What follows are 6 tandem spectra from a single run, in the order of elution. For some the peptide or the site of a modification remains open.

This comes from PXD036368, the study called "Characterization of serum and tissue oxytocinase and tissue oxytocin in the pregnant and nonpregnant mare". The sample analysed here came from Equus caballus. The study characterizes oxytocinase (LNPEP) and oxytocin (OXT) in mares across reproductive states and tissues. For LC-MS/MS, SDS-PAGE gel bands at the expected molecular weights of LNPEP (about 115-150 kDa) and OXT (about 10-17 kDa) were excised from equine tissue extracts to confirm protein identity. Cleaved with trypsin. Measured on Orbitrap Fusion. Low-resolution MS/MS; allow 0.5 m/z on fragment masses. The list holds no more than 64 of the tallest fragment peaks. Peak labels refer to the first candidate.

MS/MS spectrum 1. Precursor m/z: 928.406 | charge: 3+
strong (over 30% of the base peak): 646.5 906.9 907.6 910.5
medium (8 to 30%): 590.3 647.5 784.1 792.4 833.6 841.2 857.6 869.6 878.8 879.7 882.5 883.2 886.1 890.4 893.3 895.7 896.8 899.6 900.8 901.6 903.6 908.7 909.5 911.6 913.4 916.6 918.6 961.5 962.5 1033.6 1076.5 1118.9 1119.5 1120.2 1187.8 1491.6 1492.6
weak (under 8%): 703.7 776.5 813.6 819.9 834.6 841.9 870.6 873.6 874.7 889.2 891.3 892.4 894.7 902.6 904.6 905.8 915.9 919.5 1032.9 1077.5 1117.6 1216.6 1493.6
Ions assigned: {"590.3": "y5", "776.5": "y6", "961.5": "y9", "1076.5": "y10", "646.5": "y12^2", "703.7": "y13^2", "784.1": "y14^2", "833.6": "y15^2", "890.4": "y16^2", "1032.9": "y19^2", "1118.9": "y21^2", "1187.8": "y22^2", "792.4": "y22^3", "841.2": "y23^3", "1117.6": "b10", "1216.6": "b11", "1491.6": "b13", "962.5": "y9 isotope", "1077.5": "y10 isotope", "1492.6": "b13 isotope"}
Assignment: FNM[Oxidation]HGDANTIVC[Carbamidomethyl]N[Deamidated]SKDGGAWGTEQR as its M+1 isotope (prob. 90%)
Modifications: oxidation on M3, carbamidomethylation on C12 and deamidation on N13; Bonds covered: 13 of 24; Observed mass: 2782.196 Da (M+1 peak); Order not shown by the fragments: F1-N2, G5-D6, A7-T9, S14-K15, G17-A19, G21-R25

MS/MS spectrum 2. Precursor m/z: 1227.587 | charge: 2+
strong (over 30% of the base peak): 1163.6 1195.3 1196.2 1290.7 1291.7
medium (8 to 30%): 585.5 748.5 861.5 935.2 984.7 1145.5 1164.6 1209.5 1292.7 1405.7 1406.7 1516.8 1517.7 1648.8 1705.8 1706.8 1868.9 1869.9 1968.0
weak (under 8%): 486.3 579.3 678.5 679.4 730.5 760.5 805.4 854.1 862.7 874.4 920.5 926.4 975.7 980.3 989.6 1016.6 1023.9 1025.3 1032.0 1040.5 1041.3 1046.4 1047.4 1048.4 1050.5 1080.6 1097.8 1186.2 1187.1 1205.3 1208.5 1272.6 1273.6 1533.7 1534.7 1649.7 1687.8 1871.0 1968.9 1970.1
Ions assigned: {"760.5": "y6", "861.5": "y7", "989.6": "y8", "1290.7": "y11", "1405.7": "y12", "1533.7": "y13", "1648.8": "y14", "1705.8": "y15", "1868.9": "y16", "935.2": "y16^2", "1968.0": "y17", "984.7": "y17^2", "486.3": "b5", "585.5": "b6", "748.5": "b7", "805.4": "b8", "920.5": "b9", "1163.6": "b11", "1272.6": "y11-H2O", "1273.6": "y11-NH3", "1516.8": "y13-NH3", "1687.8": "y15-H2O", "1032.0": "y18-H2O^2", "730.5": "b7-H2O", "1164.6": "b11 isotope", "1291.7": "y11 isotope", "1406.7": "y12 isotope", "1517.7": "y13-NH3 isotope", "1534.7": "y13 isotope", "1649.7": "y14 isotope", "1706.8": "y15 isotope", "1869.9": "y16 isotope", "1968.9": "y17 isotope"}
Assignment: TSALIVYGDQDPM[Oxidation]GQTSFEHLK as its M+1 isotope (prob. 80%); else TSALIVYGDQDP[Oxidation]MGQTSFEHLK as its M+1 isotope (prob. 15%)
Too few site-determining ions to place the modification firmly.
Observed mass: 2453.159 Da (M+1 peak)

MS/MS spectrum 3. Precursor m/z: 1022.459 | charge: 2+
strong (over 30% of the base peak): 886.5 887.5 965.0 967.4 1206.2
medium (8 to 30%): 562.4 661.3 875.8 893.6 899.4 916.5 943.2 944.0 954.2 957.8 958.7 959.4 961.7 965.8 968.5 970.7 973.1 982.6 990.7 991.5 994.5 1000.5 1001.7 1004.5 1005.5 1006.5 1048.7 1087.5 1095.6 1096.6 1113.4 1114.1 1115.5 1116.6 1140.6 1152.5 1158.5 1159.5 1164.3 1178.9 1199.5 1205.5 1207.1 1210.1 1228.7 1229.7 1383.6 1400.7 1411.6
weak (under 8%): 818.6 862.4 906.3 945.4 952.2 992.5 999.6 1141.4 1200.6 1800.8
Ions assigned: {"562.4": "y5", "661.3": "y6", "886.5": "y9", "1000.5": "y10", "1115.5": "y11", "1228.7": "y12", "1400.7": "y14", "1158.5": "b10", "1383.6": "b13", "1800.8": "b17", "982.6": "y10-H2O", "1140.6": "b10-H2O", "887.5": "y9 isotope", "1001.7": "y10 isotope", "1116.6": "y11 isotope", "1159.5": "b10 isotope"}
Assignment: FFDSFGDLS[Formyl]NPGAVM[Oxidation]GNPK (prob. 55%); else FFDS[Formyl]FGDLSNPGAVM[Oxidation]GNPK (prob. 15%)
Too few site-determining ions to place the modification firmly.
Observed mass: 2042.903 Da

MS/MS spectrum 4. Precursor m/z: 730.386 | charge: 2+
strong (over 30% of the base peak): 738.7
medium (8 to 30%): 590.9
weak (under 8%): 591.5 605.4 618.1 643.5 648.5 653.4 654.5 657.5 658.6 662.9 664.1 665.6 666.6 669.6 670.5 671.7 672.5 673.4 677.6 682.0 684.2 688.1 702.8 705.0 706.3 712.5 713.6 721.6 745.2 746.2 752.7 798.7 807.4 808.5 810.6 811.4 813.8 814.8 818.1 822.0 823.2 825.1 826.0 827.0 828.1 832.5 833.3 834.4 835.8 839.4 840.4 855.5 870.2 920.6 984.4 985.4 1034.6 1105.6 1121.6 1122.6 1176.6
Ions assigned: {"605.4": "y5", "807.4": "y7", "1121.6": "y10", "682.0": "y13^2", "855.5": "b9", "808.5": "y7 isotope", "1122.6": "y10 isotope"}
Assignment: PGALSNLSDLHAHK (prob. 90%)
Modifications: none; Bonds covered: 4 of 13; Observed mass: 1458.757 Da; Order not shown by the fragments: G2-L4, S5-L7, S8-D9, L10-K14

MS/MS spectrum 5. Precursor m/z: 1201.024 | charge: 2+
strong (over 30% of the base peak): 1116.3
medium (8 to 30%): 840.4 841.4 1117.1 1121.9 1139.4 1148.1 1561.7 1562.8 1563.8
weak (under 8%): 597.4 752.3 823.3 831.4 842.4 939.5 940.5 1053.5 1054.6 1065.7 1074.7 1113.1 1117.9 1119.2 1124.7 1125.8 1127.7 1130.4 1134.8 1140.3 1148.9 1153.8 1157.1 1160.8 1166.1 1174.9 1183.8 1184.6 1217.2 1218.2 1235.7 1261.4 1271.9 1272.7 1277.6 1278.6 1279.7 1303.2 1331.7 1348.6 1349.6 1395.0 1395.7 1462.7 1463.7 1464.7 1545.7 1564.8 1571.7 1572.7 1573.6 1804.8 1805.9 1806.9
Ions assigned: {"597.4": "y6", "840.4": "y8", "939.5": "y9", "1053.5": "y10", "1124.7": "y11", "1571.7": "y15", "1277.6": "b10", "1348.6": "b11", "1462.7": "b12", "1561.7": "b13", "1804.8": "b15", "823.3": "y8-NH3", "841.4": "y8 isotope", "940.5": "y9 isotope", "1125.8": "y11 isotope"}
Assignment: IYINYYDM[Oxidation]NAANVGWN[Deamidated]GSTFA (prob. 80%)
Observed mass: 2400.033 Da

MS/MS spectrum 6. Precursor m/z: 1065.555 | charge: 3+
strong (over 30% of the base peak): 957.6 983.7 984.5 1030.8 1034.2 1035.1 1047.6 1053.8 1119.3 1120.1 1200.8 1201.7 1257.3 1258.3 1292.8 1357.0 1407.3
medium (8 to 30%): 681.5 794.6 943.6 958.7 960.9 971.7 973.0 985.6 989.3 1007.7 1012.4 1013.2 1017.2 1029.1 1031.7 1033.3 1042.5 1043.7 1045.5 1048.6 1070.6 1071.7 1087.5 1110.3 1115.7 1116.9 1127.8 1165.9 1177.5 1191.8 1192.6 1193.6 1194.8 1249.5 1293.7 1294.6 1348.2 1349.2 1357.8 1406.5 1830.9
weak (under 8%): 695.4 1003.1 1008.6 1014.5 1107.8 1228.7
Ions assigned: {"1177.5": "y10", "983.7": "y18^2", "1034.2": "y19^2", "1119.3": "y21^2", "1200.8": "y22^2", "1257.3": "y23^2", "1292.8": "y24^2", "1357.0": "y25^2", "1406.5": "y26^2", "681.5": "b7", "794.6": "b8", "957.6": "b9", "1070.6": "b10", "1127.8": "b11", "1228.7": "b12", "1110.3": "y21-H2O^2", "1191.8": "y22-H2O^2", "958.7": "b9 isotope"}
Assignment: LVGIVQALYLGTP[Oxidation]ASFEAAVEPFKPDADMK as its M+1 isotope (prob. 70%); else LVGIVQALYLGTPASFEAAVEPFKPDADM[Oxidation]K as its M+1 isotope (prob. 15%)
Too few site-determining ions to place the modification firmly.
Observed mass: 3193.643 Da (M+1 peak)